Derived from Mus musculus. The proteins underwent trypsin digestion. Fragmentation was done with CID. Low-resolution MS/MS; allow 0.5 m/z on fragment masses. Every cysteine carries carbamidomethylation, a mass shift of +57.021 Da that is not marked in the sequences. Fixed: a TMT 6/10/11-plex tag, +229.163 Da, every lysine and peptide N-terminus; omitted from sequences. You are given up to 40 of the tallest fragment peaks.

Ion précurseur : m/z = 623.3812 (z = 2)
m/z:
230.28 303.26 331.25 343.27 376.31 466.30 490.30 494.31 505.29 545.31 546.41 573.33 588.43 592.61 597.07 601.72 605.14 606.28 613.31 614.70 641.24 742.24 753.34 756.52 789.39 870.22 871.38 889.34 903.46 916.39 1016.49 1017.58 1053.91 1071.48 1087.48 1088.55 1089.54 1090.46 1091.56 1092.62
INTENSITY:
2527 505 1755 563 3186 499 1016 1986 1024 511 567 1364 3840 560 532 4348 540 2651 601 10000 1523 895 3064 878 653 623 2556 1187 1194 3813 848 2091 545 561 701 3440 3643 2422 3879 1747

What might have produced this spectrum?
LNGLENK 0.90

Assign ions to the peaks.
b1 at 343.27, y1 at 376.31, y2 at 490.30, precursor-H2O^2 at 614.70, b5 at 756.52, y5 at 789.39, y6 at 903.46

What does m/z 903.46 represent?
m/z 903.46 is labelled y6, which refers to the last 6 residues (NGLENK), charge 1+.

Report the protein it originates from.
Osteopetrosis-associated transmembrane protein 1 (Ostm1, Q8BGT0), residues 245 to 251.

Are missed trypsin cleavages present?
Count: 0.

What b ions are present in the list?
b1 and b5.